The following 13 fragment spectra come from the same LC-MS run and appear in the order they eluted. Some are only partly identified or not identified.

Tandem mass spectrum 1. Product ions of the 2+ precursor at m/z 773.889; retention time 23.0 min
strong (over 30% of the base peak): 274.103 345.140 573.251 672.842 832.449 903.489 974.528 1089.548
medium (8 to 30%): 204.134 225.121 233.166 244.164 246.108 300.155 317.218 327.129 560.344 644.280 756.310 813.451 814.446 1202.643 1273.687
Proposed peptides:
* (cam)-TDALDAAGNTTAAIGK | 65%
* TD(cam)ALDAAGNTTAAIGK | 10%
Positional isomers that this scan does not fully resolve.
Observed mass: 1545.763 Da
Identified fragments, assuming the first: 204.134 = y2 | 246.108 = a2 | 274.103 = b2 | 300.155 = internal-DAL | 317.218 = y3 | 327.129 = b3-H2O | 345.140 = b3 | 560.344 = y6 | 573.251 = b5 | 644.280 = b6 | 814.446 = y9-H2O | 832.449 = y9 | 903.489 = y10 | 974.528 = y11 | 1089.548 = y12 | 1202.643 = y13 | 1273.687 = y14

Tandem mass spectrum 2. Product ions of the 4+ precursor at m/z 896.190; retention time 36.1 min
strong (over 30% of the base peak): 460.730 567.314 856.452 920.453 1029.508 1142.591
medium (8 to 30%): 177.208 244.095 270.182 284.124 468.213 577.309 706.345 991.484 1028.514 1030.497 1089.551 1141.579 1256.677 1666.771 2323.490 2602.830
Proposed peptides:
* GLDPALGWNGIVAQQHYGNQQVNQAPQVQSM(ox)SK isolated at M+2 | 30%
* GLDPALGWN(deam)GIVAQQHYGNQQVNQAPQVQSM(ox)SK isolated at M+1 | 20%
The extra dalton could be deamidation or an isotope peak.
Observed mass: 3580.731 Da (M+2 peak)
Identified fragments, assuming the first: 270.182 = internal-GIV | 284.124 = internal-DPA | 460.730 = y8 2+ | 468.213 = y4 | 567.314 = b6 | 856.452 = y8-CH4SO | 920.453 = y8 | 991.484 = y9 | 1030.497 = y18 2+

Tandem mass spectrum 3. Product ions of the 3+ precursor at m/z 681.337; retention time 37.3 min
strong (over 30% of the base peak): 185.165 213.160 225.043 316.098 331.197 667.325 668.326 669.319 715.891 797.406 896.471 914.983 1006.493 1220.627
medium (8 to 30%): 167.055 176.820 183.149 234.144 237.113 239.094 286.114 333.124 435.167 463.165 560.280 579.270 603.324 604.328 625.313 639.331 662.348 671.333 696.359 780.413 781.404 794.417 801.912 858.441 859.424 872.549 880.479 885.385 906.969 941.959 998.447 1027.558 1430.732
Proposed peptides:
* GTVDVHEM(ox)LFVTADYLSK isolated at M+1 | 85%
PTMs: oxidation on M8
Formula: C91H141N21O30S
Cleavages seen: 8 of 17
Observed mass: 2040.989 Da (M+1 peak)
Identified fragments: 234.144 = y2 | 625.313 = y5 | 696.359 = y6 | 797.406 = y7 | 885.385 = b8 | 896.471 = y8 | 941.959 = y16 2+ | 998.447 = b9

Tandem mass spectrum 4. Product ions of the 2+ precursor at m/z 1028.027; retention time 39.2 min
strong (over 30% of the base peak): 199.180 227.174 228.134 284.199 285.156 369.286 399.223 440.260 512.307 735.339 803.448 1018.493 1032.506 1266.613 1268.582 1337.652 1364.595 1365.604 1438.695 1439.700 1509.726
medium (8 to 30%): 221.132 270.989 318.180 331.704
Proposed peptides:
* VQGFLATASFNDYVTPPAR isolated at M+1 | 99%
PTMs: none
Formula: C94H140N24O28
Cleavages seen: 9 of 18
Observed mass: 2054.039 Da (M+1 peak)
Identified fragments: 228.134 = b2 | 285.156 = b3 | 318.180 = internal-GFL | 440.260 = y4 | 803.448 = y7 | 1032.506 = y9 | 1266.613 = y11 | 1337.652 = y12 | 1438.695 = y13 | 1439.700 = y13 13C | 1509.726 = y14

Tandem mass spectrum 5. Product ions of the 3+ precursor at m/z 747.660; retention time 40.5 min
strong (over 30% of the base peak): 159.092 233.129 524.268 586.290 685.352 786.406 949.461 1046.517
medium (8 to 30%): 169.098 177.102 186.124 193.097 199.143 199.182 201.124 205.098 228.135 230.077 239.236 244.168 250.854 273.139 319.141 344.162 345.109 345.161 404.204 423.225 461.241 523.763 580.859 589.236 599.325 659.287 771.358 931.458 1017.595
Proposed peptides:
* FGNWENDDNTPYTVYFEK isolated at M+2 | 85%
PTMs: none
Formula: C103H135N23O34
Cleavages seen: 8 of 17
Observed mass: 2239.958 Da (M+2 peak)
Identified fragments: 159.092 = W immonium | 177.102 = a2 | 201.124 = internal-TV | 205.098 = b2 | 230.077 = internal-ND | 319.141 = b3 | 423.225 = y3 | 461.241 = internal-PYTV | 523.763 = y8 2+ | 524.268 = y8 2+ 13C | 586.290 = y4 | 685.352 = y5 | 786.406 = y6 | 931.458 = y7-H2O | 949.461 = y7 | 1046.517 = y8

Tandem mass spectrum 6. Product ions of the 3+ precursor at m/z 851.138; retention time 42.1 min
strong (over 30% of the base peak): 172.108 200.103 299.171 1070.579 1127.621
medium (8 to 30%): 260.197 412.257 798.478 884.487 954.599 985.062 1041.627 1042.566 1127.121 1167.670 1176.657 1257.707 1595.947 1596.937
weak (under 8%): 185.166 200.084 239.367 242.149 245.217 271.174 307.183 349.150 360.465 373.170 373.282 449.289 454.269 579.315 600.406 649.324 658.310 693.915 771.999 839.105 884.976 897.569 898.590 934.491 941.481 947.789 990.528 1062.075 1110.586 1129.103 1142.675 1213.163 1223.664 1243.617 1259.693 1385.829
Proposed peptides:
* (cam)-AAVIGDTVGDPLKDTSGPSLNILIK | 70%
Observed mass: 2550.392 Da
Identified fragments: 172.108 = a2 | 200.103 = b2 | 260.197 = y2 | 271.174 = a3 | 299.171 = b3 | 373.170 = internal-GDTV | 373.282 = y3 | 412.257 = b4 | 449.289 = y8 2+ | 454.269 = internal-DPLK | 600.406 = y5 | 798.478 = y15 2+ | 884.487 = y17 2+ | 897.569 = y8 | 954.599 = y9 | 1041.627 = y10 | 1062.075 = y21-NH3 2+ | 1070.579 = y21 2+ | 1127.121 = y22 2+ | 1127.621 = y22 2+ 13C | 1142.675 = y11 | 1167.670 = y23-H2O 2+ | 1176.657 = y23 2+ | 1257.707 = y12 | 1595.947 = y15 | 1596.937 = y15 13C

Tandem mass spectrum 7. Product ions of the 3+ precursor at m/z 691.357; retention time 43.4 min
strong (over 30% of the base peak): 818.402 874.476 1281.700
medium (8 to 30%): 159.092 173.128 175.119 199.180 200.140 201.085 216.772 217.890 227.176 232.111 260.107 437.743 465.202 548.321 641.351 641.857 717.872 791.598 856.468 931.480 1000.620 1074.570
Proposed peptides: no confident match
Observed mass: 2071.049 Da

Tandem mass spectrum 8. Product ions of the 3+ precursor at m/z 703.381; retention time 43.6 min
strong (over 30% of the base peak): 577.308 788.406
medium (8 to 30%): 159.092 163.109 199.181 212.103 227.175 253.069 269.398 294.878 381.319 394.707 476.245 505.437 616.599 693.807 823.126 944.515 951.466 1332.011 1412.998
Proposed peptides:
* LILSLM(ox)EQLVYPNPAAYR isolated at M+1 | 90%
PTMs: oxidation on M6
Formula: C97H155N23O27S
Cleavages seen: 5 of 17
Observed mass: 2107.121 Da (M+1 peak)
Identified fragments: 199.181 = a2 | 212.103 = internal-PN | 227.175 = b2 | 394.707 = y7 2+ | 476.245 = y8 2+ | 577.308 = y5 | 788.406 = y7 | 944.515 = b8 | 951.466 = y8

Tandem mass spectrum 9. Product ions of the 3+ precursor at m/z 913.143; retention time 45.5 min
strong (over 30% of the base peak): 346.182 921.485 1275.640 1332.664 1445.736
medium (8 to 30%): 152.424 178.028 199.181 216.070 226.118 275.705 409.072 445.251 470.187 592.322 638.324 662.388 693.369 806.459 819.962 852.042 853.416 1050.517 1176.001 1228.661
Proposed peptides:
* IISNTTFTISNVIGPQEDITFVGNR isolated at M+1 | 60%
* IISN(deam)TTFTISNVIGPQEDITFVGNR | 15%
* IISNTTFTISN(deam)VIGPQEDITFVGNR | 15%
The extra dalton could be deamidation or an isotope peak.
Observed mass: 2736.407 Da (M+1 peak)
Identified fragments, assuming the first: 199.181 = a2 | 226.118 = internal-PQ | 346.182 = y3 | 445.251 = y4 | 470.187 = internal-PQED | 592.322 = y5 | 638.324 = y11 2+ | 693.369 = y6 | 806.459 = y7 | 921.485 = y8 | 1050.517 = y9 | 1275.640 = y11 | 1332.664 = y12 | 1445.736 = y13

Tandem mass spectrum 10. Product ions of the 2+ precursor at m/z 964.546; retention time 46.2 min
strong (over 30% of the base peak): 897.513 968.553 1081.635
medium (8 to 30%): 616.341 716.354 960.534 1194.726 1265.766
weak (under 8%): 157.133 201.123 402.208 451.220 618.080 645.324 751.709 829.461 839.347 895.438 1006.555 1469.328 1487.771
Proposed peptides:
* SLVFSEALLAPAIPSVSAR | 90%
PTMs: none
Formula: C88H146N22O26
Cleavages seen: 7 of 18
Observed mass: 1927.077 Da
Identified fragments: 201.123 = b2 | 616.341 = y6 | 645.324 = b6-H2O | 716.354 = b7-H2O | 897.513 = y9 | 960.534 = b9 | 968.553 = y10 | 1081.635 = y11 | 1194.726 = y12 | 1265.766 = y13

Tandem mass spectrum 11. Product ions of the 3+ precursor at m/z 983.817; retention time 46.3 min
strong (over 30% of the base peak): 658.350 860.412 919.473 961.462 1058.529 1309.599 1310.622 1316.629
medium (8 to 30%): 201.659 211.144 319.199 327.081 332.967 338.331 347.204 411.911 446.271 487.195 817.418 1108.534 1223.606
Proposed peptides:
* SQQLVM(ox)EANGLEPLLSNFTSDPDVTAR isolated at M+1 | 85%
PTMs: oxidation on M6
Formula: C125H202N34O46S
Cleavages seen: 8 of 26
Protein match: Hsp70 nucleotide exchange factor FES1 isoform X1 (LOC107800610, A0A1S4ARB7)
Observed mass: 2948.429 Da (M+1 peak)
Identified fragments: 211.144 = internal-PL | 347.204 = y3 | 446.271 = y4 | 658.350 = y6 | 860.412 = y8 | 961.462 = y9 | 1108.534 = y10 | 1309.599 = y12 | 1316.629 = b12

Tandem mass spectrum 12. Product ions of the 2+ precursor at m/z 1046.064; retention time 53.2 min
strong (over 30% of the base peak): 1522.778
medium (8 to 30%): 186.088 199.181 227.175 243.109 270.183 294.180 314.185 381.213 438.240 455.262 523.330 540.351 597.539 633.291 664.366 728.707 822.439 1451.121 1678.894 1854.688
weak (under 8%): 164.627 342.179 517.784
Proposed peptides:
* LIGQGVPDDFLISAAVAEFK isolated at M+1 | 90%
PTMs: none
Formula: C97H152N22O29
Cleavages seen: 6 of 19
Observed mass: 2090.113 Da (M+1 peak)
Identified fragments: 186.088 = internal-GQ | 199.181 = a2 | 227.175 = b2 | 243.109 = internal-GQG | 294.180 = y2 | 342.179 = internal-GQGV | 664.366 = y6 | 822.439 = y8 | 1522.778 = y14 | 1678.894 = y16

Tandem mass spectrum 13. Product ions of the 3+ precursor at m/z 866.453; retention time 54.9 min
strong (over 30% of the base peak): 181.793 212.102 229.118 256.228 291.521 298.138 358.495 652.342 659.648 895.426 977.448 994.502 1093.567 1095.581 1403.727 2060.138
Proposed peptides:
* DISLPYALFTAPNVVVQDGSLGYR isolated at M+2 | 90%
PTMs: none
Formula: C119H183N29O36
Cleavages seen: 6 of 23
Protein match: Lichenase (LOC107814806, A0A1S4C3P6)
Observed mass: 2596.337 Da (M+2 peak)
Identified fragments: 212.102 = internal-PN | 229.118 = b2 | 298.138 = b3-H2O | 652.342 = y6 | 895.426 = y8 | 994.502 = y9 | 1093.567 = y10 | 1403.727 = b13

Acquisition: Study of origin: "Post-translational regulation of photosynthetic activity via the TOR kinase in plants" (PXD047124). The material is from Nicotiana benthamiana. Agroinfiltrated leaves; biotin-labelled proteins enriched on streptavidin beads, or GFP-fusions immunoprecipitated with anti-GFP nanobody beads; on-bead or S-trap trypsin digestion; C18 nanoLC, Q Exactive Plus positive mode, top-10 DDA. Sample details: material: leaf; treatment: biotin labelling; extract: streptavidin enrichment of biotinylated proteins. Proteolysis: trypsin. The peptide ions were fragmented by HCD.